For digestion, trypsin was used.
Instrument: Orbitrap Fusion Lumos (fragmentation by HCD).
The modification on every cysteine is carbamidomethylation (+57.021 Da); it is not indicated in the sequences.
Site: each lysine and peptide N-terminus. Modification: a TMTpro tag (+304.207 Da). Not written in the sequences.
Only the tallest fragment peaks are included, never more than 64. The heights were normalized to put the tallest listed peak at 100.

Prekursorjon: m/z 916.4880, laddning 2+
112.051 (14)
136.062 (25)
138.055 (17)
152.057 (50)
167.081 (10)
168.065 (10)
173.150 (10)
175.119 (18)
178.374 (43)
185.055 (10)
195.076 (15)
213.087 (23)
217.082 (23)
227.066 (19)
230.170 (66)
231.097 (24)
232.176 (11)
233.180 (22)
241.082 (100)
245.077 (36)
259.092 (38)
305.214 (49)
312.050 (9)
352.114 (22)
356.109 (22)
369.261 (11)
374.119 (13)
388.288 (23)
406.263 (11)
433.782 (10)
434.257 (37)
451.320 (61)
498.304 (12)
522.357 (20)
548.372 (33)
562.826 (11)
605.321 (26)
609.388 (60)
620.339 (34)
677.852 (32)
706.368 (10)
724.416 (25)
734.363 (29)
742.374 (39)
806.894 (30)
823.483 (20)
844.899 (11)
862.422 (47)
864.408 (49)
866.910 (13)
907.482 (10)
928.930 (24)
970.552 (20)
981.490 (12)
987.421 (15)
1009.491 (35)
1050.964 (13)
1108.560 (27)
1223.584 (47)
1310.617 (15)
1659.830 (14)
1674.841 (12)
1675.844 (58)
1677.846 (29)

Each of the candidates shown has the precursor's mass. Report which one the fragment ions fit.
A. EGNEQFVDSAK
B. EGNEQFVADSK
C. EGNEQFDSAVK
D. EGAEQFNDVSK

Option A.

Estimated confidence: secure
Ions assigned:
305.214,tag ion
406.263,a1
434.257,b1
451.320,y1
522.357,y2
605.321,b3
609.388,y3
706.368,a4
724.416,y4
734.363,b4
823.483,y5
862.422,b5
907.482,p-H2O²⁺
970.552,y6
981.490,a6
1009.491,b6
1108.560,b7
1223.584,b8
1310.617,b9